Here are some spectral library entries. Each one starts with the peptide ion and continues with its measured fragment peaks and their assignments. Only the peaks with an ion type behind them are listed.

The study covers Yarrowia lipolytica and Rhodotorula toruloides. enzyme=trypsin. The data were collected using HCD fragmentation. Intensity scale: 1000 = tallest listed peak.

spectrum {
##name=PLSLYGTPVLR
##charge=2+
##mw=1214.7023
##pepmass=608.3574
m/z	Intensity	ion
1005.570	1000	y9
805.455	641	y7
183.149	561	a2
642.393	496	y6
211.144	288	b2
298.176	287	b3
918.538	225	y8
1118.652	170	y10
599.353	127	parent-H2O 2+
484.324	119	y4
280.165	116	b3-H2O
393.249	107	b4-H2O
411.260	90	b4
383.265	65	a4
546.328	64	a5
175.118	58	y1
585.371	58	y5
574.323	44	b5
987.560	42	y9-H2O
201.123	37	internal-LS
467.298	33	y4-NH3
173.128	32	internal-LS-CO
136.075	26	imm(Y)
787.444	20	y7-H2O
556.313	20	b5-H2O
624.383	17	y6-H2O
714.381	15	b7-H2O
271.176	13	y2-NH3
494.283	12	y9-H2O 2+
288.202	11	y2
1100.645	11	y10-H2O
}
Reliability: very high, 99%

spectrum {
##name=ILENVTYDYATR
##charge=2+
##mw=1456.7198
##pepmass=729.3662
m/z	Intensity	ion
889.402	1000	y7
1231.556	580	y10
1102.507	414	y9
988.459	360	y8
199.179	332	a2
788.358	328	y6
227.173	195	b2
510.265	184	y4
625.288	119	y5
175.118	105	y1
136.075	86	imm(Y)
931.425	81	b8-NH3
470.254	70	b4
}
Reliability: very high, 99%

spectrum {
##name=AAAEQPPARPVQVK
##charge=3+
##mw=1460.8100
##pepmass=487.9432
m/z	Intensity	ion
660.374	1000	y12 2+
496.306	604	y9 2+
624.855	260	y11 2+
115.086	259	a2
991.601	242	y9
695.892	228	y13 2+
551.822	219	y10-NH3 2+
143.081	195	b2
560.334	130	y10 2+
894.550	118	y8
615.850	81	y11-H2O 2+
201.086	63	internal-AE
447.780	60	y8 2+
173.091	55	internal-AE-CO
329.146	49	internal-AEQ
258.109	47	internal-EQ
147.112	43	y1
651.860	36	y12-NH3 2+
214.117	35	b3
240.098	30	internal-EQ-H2O
343.156	28	b4
130.086	24	y1-NH3
246.180	24	y2
169.097	21	internal-PA
129.101	20	y1-H2O
}
Reliability: very high, 99%

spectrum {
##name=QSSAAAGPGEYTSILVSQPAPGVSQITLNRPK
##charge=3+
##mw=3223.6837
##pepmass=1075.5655
m/z	Intensity	ion
1355.229	1000	y26 2+
1326.719	620	y25 2+
1477.847	540	y14
1390.749	467	y27 2+
1069.564	378	parent-H2O 3+
739.429	314	y14 2+
1309.756	294	y12
655.383	272	y12 2+
1426.268	250	y28 2+
428.177	150	b5-NH3
1185.163	148	y22 2+
357.141	141	b4-NH3
1505.303	109	y30 2+
846.974	107	y16 2+
216.098	98	b2
1103.634	97	y21 2+
1053.107	96	y20 2+
1692.930	94	y16
498.228	88	b6-H2O
356.157	85	b4-H2O
499.218	79	b6-NH3
728.438	78	y6
794.949	76	y15-NH3 2+
1461.783	72	y29 2+
317.148	65	internal-SSAA
1278.199	62	y24 2+
896.509	62	y17 2+
953.050	59	y18 2+
516.244	55	b6
427.194	51	b5-H2O
445.205	50	b5
556.238	49	b7-NH3
1318.218	48	y25-NH3 2+
1346.242	48	y26-H2O 2+
1189.520	47	b13-H2O
1905.106	47	y18
1381.757	47	y27-H2O 2+
1302.595	46	b14-H2O
969.591	44	y8
1433.677	43	b15
1009.603	36	y19 2+
}
Reliability: very high, 99%

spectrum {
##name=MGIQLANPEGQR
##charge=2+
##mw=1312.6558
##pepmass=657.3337
m/z	Intensity	ion
771.372	1000	y7
884.456	666	y8
586.293	595	y5
700.336	484	y6
1012.513	381	y9
430.210	182	b4
302.152	158	b3
497.755	156	y9-H2O 2+
242.148	139	internal-IQ
543.293	127	b5
299.171	121	internal-GIQ
995.483	113	y9-NH3
175.118	97	y1
189.068	97	b2
360.196	93	y3
614.328	85	b6
506.758	79	y9 2+
515.302	79	a5
648.330	75	parent-H2O 2+
648.821	67	parent-NH3 2+
413.182	62	b4-NH3
283.138	53	internal-ANP
402.216	45	a4
157.133	41	internal-LA-CO
412.252	37	internal-GIQL
525.275	36	b5-H2O
274.157	35	a3
185.127	30	internal-LA
}
Reliability: very high, 99%